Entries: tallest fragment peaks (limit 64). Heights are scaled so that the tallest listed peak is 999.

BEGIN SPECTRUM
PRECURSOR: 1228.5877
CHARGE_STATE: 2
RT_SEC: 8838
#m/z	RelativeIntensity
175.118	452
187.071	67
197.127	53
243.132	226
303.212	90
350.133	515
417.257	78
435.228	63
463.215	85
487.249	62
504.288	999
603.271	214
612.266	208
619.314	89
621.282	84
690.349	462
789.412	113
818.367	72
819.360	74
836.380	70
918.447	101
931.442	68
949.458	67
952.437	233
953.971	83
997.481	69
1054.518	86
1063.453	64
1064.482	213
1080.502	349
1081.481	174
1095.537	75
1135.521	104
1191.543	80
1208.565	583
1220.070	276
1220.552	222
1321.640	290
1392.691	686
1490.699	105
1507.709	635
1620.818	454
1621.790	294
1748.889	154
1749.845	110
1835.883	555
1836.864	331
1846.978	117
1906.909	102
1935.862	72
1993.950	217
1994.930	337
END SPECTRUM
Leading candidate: GEYLSASQLDALQQM[Dioxidation]VADSNKR - very likely
Mods: dioxidation on M15 | Molecular formula: C101H166N30O39S | Monoisotopic mass: 2455.1649 Da | Cleavages seen: 19 of 21 | Measured neutral mass: 2455.161 Da | Order taken from the database: G1-E2, S7-Q8
Annotation: 175.12 (y1); 187.07 (b2); 303.21 (y2); 350.13 (b3); 417.26 (y3); 463.22 (b4); 504.29 (y4); 603.27 (b6-H2O); 619.31 (y5); 621.28 (b6); 690.35 (y6); 789.41 (y7); 818.37 (b8-H2O); 819.36 (b8-NH3); 836.38 (b8); 918.45 (y16++); 931.44 (b9-H2O); 949.46 (b9); 952.44 (y8); 953.97 (y17++); 997.48 (y18++); 1064.48 (b10); 1080.50 (y9); 1135.52 (b11); 1191.54 (y10-NH3); 1208.57 (y10); 1220.07 (precursor-NH3++); 1321.64 (y11); 1392.69 (y12); 1490.70 (y13-NH3); 1507.71 (y13); 1620.82 (y14); 1835.88 (y16); 1906.91 (y17); 1935.86 (b18-NH3); 1993.95 (y18)

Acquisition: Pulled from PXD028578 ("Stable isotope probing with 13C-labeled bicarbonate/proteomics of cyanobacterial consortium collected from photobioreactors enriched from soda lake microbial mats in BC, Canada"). In terms of species, the sample is from Phormidium sp. OSCR. Conditions of this sample: material: cell pellet; treatment: 13C-bicarbonate (2% 13C); setting: stirred photobioreactor, 16:8 h light:dark. For digestion, trypsin was used. MS instrument: Q Exactive | fragmentation: HCD.